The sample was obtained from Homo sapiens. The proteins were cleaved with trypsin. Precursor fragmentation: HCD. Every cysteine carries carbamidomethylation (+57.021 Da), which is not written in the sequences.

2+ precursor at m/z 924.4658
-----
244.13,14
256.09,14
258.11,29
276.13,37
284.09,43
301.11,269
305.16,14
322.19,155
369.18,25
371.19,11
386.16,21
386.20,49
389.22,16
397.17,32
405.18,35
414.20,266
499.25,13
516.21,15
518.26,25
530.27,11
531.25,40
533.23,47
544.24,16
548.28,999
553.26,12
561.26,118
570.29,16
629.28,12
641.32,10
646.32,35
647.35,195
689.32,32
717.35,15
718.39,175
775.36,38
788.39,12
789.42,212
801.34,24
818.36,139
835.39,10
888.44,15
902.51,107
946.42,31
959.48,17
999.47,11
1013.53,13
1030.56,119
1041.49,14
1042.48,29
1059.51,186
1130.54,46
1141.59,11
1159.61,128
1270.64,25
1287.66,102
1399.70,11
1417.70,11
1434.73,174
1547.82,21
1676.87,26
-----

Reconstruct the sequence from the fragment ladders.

The precursor at m/z 924.4658 with charge 2+ has a neutral mass of 1846.917 Da.

y ladder, starting at 19.018 for water plus a proton, read from the C-terminus:
y2 322.19: +303.17 = possibly F + R (order not shown)
y4 548.28: +226.09 = possibly E + P (order not shown)
y5 647.35: +99.07 = V
y6 718.39: +71.04 = A
y7 789.42: +71.03 = A
y8 902.51: +113.09 = L/I
y9 1030.56: +128.05 = Q
y10 1159.61: +129.05 = E
y11 1287.66: +128.05 = Q
y12 1434.73: +147.07 = F
y13 1547.82: +113.09 = L/I
y14 1676.87: +129.05 = E
From the last y ion up to MH+: 171.05 = possibly G + N (order not shown)

b ladder, read from the N-terminal end, beginning with a proton (1.007):
b2 301.11: +300.10 = possibly H + Y, or N + W (order not shown)
b3 414.20: +113.09 = L/I
b4 561.26: +147.06 = F
b5 689.32: +128.06 = Q
b6 818.36: +129.04 = E
b7 946.42: +128.06 = Q
b8 1059.51: +113.09 = L/I
b9 1130.54: +71.03 = A

These singly charged ions give only part of the sequence: [171.05 Da]ELFQEQLAAV[226.09 Da][303.17 Da]. I and L are not distinguished.

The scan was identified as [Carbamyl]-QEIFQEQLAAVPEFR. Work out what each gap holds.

[Carbamyl]-Q accounts for the 171.05 gap (calc. 171.064).
PE accounts for the 226.09 gap (calc. 226.095).
FR accounts for the 303.17 gap (calc. 303.170).
The peptide's calculated mass is 1846.921 Da.

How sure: 99%
Interpreted peaks: 322.19 (y2); 548.28 (y4); 647.35 (y5); 718.39 (y6); 789.42 (y7); 902.51 (y8); 1030.56 (y9); 1159.61 (y10); 1287.66 (y11); 1434.73 (y12); 1547.82 (y13); 1676.87 (y14); 301.11 (b2); 414.20 (b3); 561.26 (b4); 689.32 (b5); 818.36 (b6); 946.42 (b7); 1059.51 (b8); 1130.54 (b9); 305.16 (y2-NH3); 530.27 (y4-H2O); 531.25 (y4-NH3); 1013.53 (y9-NH3); 1141.59 (y10-H2O); 1270.64 (y11-NH3); 1417.70 (y12-NH3); 284.09 (b2-NH3); 397.17 (b3-NH3); 544.24 (b4-NH3); 801.34 (b6-NH3); 1041.49 (b8-H2O); 1042.48 (b8-NH3); 386.20 (a3); 258.11 (QE internal); 276.13 (FQ internal); 371.19 (EQL internal); 386.16 (QEQ internal); 389.22 (IFQ internal); 405.18 (FQE internal); 499.25 (QEQL internal); 518.26 (EIFQ internal); 533.23 (FQEQ internal)